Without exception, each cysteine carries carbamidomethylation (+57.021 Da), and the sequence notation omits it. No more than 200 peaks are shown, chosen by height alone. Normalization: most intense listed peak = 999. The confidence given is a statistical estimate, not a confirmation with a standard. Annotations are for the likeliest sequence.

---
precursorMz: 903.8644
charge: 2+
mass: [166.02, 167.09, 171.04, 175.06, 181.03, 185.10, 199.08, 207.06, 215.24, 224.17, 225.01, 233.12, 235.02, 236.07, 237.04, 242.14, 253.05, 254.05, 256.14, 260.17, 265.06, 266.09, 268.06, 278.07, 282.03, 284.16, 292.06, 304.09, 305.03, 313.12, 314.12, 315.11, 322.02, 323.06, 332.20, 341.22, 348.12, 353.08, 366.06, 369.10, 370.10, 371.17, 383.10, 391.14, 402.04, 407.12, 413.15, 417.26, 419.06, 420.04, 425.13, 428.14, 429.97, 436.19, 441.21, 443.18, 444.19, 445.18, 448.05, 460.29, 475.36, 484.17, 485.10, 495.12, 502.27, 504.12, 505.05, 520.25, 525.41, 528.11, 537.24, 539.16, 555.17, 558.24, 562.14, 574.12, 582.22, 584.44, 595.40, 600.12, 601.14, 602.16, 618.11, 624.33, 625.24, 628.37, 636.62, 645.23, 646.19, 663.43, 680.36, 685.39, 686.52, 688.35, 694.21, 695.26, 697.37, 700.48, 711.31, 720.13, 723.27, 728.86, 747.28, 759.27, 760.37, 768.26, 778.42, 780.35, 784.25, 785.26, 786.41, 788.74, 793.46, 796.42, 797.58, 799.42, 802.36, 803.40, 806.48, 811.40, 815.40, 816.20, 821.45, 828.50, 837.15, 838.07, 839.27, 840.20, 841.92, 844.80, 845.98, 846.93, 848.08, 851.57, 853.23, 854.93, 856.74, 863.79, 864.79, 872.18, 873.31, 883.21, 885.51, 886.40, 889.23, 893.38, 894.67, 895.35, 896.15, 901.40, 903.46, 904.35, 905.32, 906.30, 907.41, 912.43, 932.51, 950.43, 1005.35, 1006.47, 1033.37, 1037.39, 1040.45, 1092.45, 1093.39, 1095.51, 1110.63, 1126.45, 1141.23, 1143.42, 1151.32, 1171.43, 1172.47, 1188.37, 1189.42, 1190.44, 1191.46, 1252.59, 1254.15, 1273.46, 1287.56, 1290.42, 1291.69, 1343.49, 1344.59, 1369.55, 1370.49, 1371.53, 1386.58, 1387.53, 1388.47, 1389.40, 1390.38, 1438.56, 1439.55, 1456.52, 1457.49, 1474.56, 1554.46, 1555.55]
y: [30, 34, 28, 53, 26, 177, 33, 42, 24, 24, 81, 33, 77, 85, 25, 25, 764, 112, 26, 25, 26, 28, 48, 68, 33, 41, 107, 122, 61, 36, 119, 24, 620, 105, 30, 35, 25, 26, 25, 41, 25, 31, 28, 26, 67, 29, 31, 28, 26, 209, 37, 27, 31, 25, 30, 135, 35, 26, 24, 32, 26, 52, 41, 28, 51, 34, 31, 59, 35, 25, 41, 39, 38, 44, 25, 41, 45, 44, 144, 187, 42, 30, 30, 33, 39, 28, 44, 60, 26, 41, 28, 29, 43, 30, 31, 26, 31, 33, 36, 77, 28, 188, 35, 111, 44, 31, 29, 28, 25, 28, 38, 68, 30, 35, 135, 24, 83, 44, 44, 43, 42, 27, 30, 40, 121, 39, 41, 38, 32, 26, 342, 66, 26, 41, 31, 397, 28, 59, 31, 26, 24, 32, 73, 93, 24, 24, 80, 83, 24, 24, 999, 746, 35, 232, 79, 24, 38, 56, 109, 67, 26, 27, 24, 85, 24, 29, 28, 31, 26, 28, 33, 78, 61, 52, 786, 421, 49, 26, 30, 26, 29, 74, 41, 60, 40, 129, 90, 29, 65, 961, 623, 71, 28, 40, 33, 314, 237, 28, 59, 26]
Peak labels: 185.10 [y1]; 314.12 [y2]; 443.18 [y3]; 558.24 [y4]; 645.23 [y5]; 759.27 [y6]; 906.30 [y7]; 1005.35 [y8]; 1092.45 [y9]; 1189.42 [y10]; 595.40 [y10++]; 1387.53 [y12]; 253.05 [b2]; 420.04 [b3]; 618.11 [b5]; 802.36 [b7]; 167.09 [y1-H2O]; 425.13 [y3-H2O]; 1171.43 [y10-H2O]; 1273.46 [y11-NH3]; 1369.55 [y12-H2O]; 1456.52 [y13-H3PO4]; 728.86 [y13-H3PO4++]; 797.58 [y14-H3PO4++]; 235.02 [b2-H2O]; 236.07 [b2-NH3]; 322.02 [b3-H3PO4]; 402.04 [b3-H2O]; 419.06 [b4-H3PO4]; 520.25 [b5-H3PO4]; 600.12 [b5-H2O]; 784.25 [b7-H2O]; 950.43 [b9-H3PO4]; 225.01 [a2]; 854.93 [p-H3PO4++]; 894.67 [p-H2O++]; 444.19 [y3 isotope]; 601.14 [b5-H2O isotope]; 646.19 [y5 isotope]; 760.37 [y6 isotope]; 907.41 [y7 isotope]; 1006.47 [y8 isotope]; 1093.39 [y9 isotope]; 1190.44 [y10 isotope]; 1370.49 [y12-H2O isotope]; 1388.47 [y12 isotope]; 1457.49 [y13-H3PO4 isotope]
Top candidate: DHS[+79.9663]PTPSVFNSDEER[+10.0083]
Reliability: 99%
PTMs: phosphorylation on S3 and a heavy SILAC label on R15
Molecular formula: C65[13C]6H106N17[15N]4O32P
Cleavages seen: 12 of 14
Protein: Pre-mRNA 3'-end-processing factor FIP1 (FIP1L1, Q6UN15)
Position in protein: 490-504
Observed mass: 1805.714 Da
Order not shown by the fragments: D1-H2, P4-T5

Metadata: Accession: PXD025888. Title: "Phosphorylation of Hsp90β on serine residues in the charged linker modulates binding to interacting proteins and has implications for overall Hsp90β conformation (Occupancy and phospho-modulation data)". Sample origin: Homo sapiens. Data were collected on Orbitrap Fusion. Fragment masses are of low resolution, good to about 0.5 m/z.